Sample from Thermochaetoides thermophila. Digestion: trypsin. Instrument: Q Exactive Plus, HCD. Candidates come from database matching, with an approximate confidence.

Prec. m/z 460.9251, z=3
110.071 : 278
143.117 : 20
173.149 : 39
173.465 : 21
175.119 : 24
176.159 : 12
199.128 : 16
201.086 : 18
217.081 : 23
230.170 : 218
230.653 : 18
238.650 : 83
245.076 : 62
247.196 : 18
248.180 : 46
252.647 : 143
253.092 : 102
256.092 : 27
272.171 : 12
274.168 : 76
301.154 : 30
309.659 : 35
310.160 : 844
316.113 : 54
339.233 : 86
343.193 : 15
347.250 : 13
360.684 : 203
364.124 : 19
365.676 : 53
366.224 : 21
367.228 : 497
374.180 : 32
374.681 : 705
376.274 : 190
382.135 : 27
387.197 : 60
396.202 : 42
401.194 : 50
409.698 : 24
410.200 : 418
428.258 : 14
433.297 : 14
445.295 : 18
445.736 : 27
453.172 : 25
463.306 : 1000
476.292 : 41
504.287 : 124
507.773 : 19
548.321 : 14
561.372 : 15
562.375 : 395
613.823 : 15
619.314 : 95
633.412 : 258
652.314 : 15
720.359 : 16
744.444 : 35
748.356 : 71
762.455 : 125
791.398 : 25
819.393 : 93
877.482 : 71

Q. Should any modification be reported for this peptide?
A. Yes. Modification(s): a TMT 6/10/11-plex tag on the N-terminus and a TMT 6/10/11-plex tag on K8.

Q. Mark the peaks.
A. 376.274 = y1 +K[TMT6plex]; 463.306 = y2 +S; 562.375 = y3 +V; 633.412 = y4 +A; 762.455 = y5 +E; 877.482 = y6 +D; 507.773 = y7^2 +H; 367.228 = b1 +[TMT6plex]-H; 504.287 = b2 +H; 252.647 = b2^2; 619.314 = b3 +D; 310.160 = b3^2; 748.356 = b4 +E; 374.681 = b4^2; 819.393 = b5 +A; 410.200 = b5^2; 445.295 = y2-H2O; 744.444 = y5-H2O; 301.154 = b3-H2O^2; 365.676 = b4-H2O^2; 401.194 = b5-H2O^2; 339.233 = a1; 476.292 = a2; 720.359 = a4; 791.398 = a5; 201.086 = internal EA; 217.081 = internal DE-CO; 245.076 = internal DE; 253.092 = internal HD; 316.113 = internal DEA; 364.124 = internal HDE-H2O; 382.135 = internal HDE; 453.172 = internal HDEA; 110.071 = immonium H; 230.170 = whole tag

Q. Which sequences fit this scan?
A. [TMT6plex]-HHDEAVSK[TMT6plex]
Probability correct: 99%